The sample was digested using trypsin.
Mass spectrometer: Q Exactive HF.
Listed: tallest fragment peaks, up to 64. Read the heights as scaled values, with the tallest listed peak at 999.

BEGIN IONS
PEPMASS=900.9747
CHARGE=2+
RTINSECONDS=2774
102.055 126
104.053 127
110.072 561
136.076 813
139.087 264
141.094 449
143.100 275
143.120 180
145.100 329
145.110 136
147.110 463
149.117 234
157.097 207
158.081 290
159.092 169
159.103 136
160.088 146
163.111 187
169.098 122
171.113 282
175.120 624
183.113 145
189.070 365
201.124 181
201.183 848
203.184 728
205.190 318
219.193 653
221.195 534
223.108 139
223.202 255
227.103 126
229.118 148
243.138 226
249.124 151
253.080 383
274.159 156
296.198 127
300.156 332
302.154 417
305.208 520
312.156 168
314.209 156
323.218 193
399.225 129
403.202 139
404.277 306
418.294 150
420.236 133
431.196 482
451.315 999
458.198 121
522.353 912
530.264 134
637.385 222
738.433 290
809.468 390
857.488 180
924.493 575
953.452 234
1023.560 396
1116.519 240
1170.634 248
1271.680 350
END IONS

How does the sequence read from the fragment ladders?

With a charge of 2+, the precursor at m/z 900.9747 amounts to 1799.935 Da as a neutral molecule.

y ions in order from the C-terminus, measured from water plus a proton (19.018):
y1 451.315: +432.297 = K(+304.21)
y2 522.353: +71.038 = A
y3 637.385: +115.032 = D
y4 738.433: +101.048 = T
y5 809.468: +71.035 = A
y6 924.493: +115.025 = D
y7 1023.560: +99.067 = V
y8 1170.634: +147.074 = F
y9 1271.680: +101.046 = T
MH+ - last y ion: 529.26 = residues left unassigned

b ladder (N-terminus first), start = proton (1.007):
b2 189.070: +188.063 = a gap (could be G + M, or S + T, in either order)
b3 302.154: +113.084 = L/I
b4 431.196: +129.042 = E
b5 530.264: +99.068 = V

Sequence with mass gaps: <188.063>LEVTFVDATDAK(+304.21). Any L could be I.

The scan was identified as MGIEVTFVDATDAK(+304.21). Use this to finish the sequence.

188.063: MG, 188.062 by calculation
Its calculated mass is 1799.928 Da, and the precursor gives 1799.935.

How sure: 0.99
Interpreted peaks: 451.315 [y1+], 522.353 [y2+], 924.493 [y6+], 431.196 [b4+], 302.154 [b3+], 1023.560 [y7+], 809.468 [y5+], 189.070 [b2+], 1271.680 [y9+], 300.156 [internal GIE], 738.433 [y4+], 1170.634 [y8+], 637.385 [y3+], 274.159 [a3+], 403.202 [a4+], 530.264 [b5+], 399.225 [internal GIEV], 104.053 [immonium M], 102.055 [immonium E]